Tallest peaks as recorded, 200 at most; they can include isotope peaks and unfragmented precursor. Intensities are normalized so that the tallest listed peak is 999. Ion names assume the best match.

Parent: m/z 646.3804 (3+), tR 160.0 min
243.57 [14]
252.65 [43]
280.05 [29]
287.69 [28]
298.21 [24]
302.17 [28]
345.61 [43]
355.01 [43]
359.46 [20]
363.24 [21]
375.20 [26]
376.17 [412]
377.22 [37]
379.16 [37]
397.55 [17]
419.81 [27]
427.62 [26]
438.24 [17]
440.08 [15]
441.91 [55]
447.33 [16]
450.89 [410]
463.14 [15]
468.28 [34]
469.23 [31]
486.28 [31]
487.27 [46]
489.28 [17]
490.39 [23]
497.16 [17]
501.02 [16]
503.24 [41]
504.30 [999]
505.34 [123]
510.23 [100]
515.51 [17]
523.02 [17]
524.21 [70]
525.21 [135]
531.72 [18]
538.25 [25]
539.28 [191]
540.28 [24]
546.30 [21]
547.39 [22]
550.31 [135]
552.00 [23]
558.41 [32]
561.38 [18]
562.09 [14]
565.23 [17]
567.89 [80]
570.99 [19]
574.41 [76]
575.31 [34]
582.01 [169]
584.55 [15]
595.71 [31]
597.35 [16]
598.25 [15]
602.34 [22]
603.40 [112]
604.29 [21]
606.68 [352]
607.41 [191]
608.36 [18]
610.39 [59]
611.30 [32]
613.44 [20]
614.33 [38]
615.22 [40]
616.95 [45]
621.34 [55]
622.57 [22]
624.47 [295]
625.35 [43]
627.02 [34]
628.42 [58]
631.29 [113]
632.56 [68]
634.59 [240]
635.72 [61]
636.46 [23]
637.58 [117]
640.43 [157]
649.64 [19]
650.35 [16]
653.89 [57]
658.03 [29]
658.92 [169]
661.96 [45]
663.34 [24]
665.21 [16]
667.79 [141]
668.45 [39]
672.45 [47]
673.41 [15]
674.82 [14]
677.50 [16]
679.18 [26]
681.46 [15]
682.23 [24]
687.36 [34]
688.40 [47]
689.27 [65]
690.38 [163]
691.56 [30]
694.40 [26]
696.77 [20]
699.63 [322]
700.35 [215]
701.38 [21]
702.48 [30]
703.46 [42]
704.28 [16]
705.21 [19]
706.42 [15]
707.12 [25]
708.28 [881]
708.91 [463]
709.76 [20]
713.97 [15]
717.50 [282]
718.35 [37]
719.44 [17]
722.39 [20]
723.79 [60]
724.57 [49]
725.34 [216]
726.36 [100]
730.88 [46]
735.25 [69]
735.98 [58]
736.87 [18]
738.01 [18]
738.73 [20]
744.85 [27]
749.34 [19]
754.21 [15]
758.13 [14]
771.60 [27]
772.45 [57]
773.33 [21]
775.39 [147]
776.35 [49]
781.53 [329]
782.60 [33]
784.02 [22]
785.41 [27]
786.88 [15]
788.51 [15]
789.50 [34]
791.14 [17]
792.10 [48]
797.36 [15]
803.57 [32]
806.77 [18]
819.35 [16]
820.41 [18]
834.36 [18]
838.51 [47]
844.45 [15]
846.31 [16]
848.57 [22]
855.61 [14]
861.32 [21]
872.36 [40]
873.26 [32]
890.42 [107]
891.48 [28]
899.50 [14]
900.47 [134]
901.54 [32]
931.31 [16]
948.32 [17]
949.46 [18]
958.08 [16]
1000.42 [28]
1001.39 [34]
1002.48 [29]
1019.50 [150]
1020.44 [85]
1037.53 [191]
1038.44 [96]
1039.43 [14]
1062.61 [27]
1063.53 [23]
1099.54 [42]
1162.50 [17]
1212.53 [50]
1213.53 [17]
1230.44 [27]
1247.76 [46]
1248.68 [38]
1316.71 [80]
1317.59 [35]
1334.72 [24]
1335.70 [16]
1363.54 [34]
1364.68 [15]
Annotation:
mz,ion
504.30,y2+
708.28,b13-H2O++
376.17,y1+
450.89,y6++
781.53,b14++
624.47,b11++
717.50,b13++
700.35,b6-H2O+
1037.53,b9+
658.92,b12-H2O++
690.38,y4+
640.43,prec-H2O+++
1019.50,b9-H2O+
667.79,b12++
900.47,y6+
505.34,y2+ iso1
631.29,b5+
603.40,y3+
890.42,b8+
510.23,b9-H2O++
1038.44,b9+ iso1
1020.44,b9-H2O+ iso1
1316.71,b12-H2O+
1247.76,b11+
1248.68,b11+ iso1
377.22,y1+ iso1
1317.59,b12-H2O+ iso1
789.50,b7+
468.28,b4+
803.57,y5+
901.54,y6+ iso1
691.56,y4+ iso1
891.48,b8+ iso1
1334.72,b12+
604.29,y3+ iso1
1335.70,b12+ iso1
Candidates:
1. QILLYSATFPLSVQK(+229.16) | 0.99
PTMs: a TMT 6/10/11-plex tag on K15
Elemental formula: C89[13C]4H150N19[15N]O24
Calculated mass: 1936.1236 Da
Error: -2.2 ppm
Share of listed intensity explained: 46%
Bond coverage: 10 of 14
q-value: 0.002
From protein: Probable ATP-dependent RNA helicase DDX6 (DDX6, P26196)
Precursor neutral mass: 1936.119 Da
Stretches of unproven order: Q1-L4, S6-A7

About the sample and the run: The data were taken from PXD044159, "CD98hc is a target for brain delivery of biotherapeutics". Origin (species): Homo sapiens. The digest was prepared with trypsin. Run on Orbitrap Fusion, fragmented with CID. Low-resolution MS/MS; allow 0.5 m/z on fragment masses.